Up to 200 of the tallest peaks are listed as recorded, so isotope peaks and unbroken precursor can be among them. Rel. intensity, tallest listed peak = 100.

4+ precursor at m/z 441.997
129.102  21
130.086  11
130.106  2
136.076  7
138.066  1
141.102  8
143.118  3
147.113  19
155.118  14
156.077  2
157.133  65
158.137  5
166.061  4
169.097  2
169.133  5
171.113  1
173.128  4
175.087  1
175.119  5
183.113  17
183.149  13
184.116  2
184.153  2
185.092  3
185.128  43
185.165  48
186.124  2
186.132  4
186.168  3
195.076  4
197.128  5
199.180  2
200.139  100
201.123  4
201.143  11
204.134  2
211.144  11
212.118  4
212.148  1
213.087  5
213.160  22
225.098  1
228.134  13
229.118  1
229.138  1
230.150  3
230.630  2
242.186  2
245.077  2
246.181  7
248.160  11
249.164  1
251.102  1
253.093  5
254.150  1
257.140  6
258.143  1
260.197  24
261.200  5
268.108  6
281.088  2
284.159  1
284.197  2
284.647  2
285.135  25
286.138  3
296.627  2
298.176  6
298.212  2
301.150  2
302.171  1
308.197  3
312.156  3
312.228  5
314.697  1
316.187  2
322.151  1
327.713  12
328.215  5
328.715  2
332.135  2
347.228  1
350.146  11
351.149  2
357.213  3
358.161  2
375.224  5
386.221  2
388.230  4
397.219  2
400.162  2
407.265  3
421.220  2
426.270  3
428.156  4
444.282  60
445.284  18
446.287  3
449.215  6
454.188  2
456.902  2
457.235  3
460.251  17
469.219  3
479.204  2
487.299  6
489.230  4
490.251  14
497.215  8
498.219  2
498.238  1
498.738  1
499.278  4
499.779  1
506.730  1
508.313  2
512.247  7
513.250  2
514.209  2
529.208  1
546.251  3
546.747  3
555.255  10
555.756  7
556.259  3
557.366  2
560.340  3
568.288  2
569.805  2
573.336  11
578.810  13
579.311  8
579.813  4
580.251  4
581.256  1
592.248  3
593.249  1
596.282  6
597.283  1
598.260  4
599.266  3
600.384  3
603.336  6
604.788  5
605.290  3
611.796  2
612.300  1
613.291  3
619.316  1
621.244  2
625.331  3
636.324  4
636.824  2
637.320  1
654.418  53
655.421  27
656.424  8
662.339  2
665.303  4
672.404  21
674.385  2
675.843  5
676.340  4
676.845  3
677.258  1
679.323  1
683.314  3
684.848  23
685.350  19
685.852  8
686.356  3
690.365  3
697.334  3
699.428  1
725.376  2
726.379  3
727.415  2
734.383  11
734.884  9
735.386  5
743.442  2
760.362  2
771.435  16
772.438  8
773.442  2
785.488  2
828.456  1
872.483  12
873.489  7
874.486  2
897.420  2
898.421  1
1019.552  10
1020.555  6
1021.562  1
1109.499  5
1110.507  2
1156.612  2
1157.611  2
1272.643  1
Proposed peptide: IAIVPDHFTPNK(+57.02)DIK
Certainty: toss-up
Other candidates: IALVPDHFTPNK(+57.02)DIK [toss-up]
Observed mass: 1763.959 Da
Annotation (top candidate): 147.113: y(1), 260.197: y(2), 375.224: y(3), 560.340: y(4), 674.385: y(5), 771.435: y(6), 386.221: y(6)++, 872.483: y(7), 1019.552: y(8), 1156.612: y(9), 578.810: y(9)++, 636.324: y(10)++, 684.848: y(11)++, 456.902: y(11)+++, 734.383: y(12)++, 185.128: b(2), 298.212: b(3), 129.102: y(1)-H2O, 130.086: y(1)-NH3, 242.186: y(2)-H2O, 357.213: y(3)-H2O, 569.805: y(9)-H2O++, 675.843: y(11)-H2O++, 725.376: y(12)-H2O++, 157.133: a(2), 284.197: internal-AIV, 312.156: internal-VPD, 350.146: internal-PDH, 397.219: internal-PNK(+57.02), 400.162: internal-DHF, 449.215: internal-VPDH, 497.215: internal-PDHF, 512.247: internal-PNK(+57.02)D, 598.260: internal-PDHFT, 625.331: internal-PNK(+57.02)DI, 130.106: y(1)-H2O isotope, 158.137: a(2) isotope, 186.132: b(2) isotope, 261.200: y(2) isotope, 351.149: internal-PDH isotope, 498.219: internal-PDHF isotope, 513.250: internal-PNK(+57.02)D isotope, 579.311: y(9)++ isotope, 579.813: y(9)++ 2nd isotope, 599.266: internal-PDHFT isotope, 636.824: y(10)++ isotope, 637.320: y(10)++ 2nd isotope, 676.340: y(11)-H2O++ isotope, 676.845: y(11)-H2O++ 2nd isotope, 685.350: y(11)++ isotope, 685.852: y(11)++ 2nd isotope, 686.356: y(11)++ 3rd isotope, 734.884: y(12)++ isotope, 735.386: y(12)++ 2nd isotope, 772.438: y(6) isotope, 773.442: y(6) 2nd isotope, 873.489: y(7) isotope, 874.486: y(7) 2nd isotope, 1020.555: y(8) isotope, 1021.562: y(8) 2nd isotope, 1157.611: y(9) isotope

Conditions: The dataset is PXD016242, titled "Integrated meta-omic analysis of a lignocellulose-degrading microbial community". Experimental condition: organism: SEM1b microbial consortium (Ruminiclostridium thermocellum, Coprothermobacter proteolyticus, Methanothermobacter thermautotrophicus and others); material: cells from culture; medium: spruce cellulose medium; time: 23 h. Proteolytic enzyme: trypsin. The mass spectrometer used was Q Exactive, with HCD as the fragmentation method.